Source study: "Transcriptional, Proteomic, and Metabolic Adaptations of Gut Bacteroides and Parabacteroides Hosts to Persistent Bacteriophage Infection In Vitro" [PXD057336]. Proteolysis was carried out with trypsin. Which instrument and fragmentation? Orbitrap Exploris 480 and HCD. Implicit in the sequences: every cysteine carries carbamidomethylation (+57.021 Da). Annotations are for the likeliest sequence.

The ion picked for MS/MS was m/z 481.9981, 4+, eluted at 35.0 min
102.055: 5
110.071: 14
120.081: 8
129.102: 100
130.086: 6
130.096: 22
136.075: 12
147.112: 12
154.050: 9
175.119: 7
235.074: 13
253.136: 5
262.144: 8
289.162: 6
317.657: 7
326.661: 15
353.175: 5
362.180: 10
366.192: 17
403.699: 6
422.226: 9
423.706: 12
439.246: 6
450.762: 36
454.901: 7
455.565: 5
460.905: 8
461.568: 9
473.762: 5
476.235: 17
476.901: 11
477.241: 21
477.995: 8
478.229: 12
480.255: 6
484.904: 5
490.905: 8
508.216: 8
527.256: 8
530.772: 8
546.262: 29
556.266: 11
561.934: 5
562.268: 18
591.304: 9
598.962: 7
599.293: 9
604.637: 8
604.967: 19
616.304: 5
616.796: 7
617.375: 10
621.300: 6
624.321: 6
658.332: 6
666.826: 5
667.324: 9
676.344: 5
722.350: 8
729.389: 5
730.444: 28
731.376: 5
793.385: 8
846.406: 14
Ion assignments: 102.055 -> E immonium; 110.071 -> H immonium; 175.119 -> y1; 289.162 -> y2; 366.192 -> y7^2+; 423.706 -> y8^2+; 530.772 -> y10^2+; 546.262 -> y5; 561.934 -> y16^3+; 604.637 -> y17^3+; 616.304 -> y12^2+; 666.826 -> y13^2+; 731.376 -> y7; 846.406 -> y8
Call: LKDVHTGNTLN[Deamidated]GKGAENR, 0.99
Formula: C79H133N27O29; Theoretical neutral mass: 1923.9763 Da; Cleavages seen: 10 of 17; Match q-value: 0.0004; Protein's organism: Bacteroides intestinalis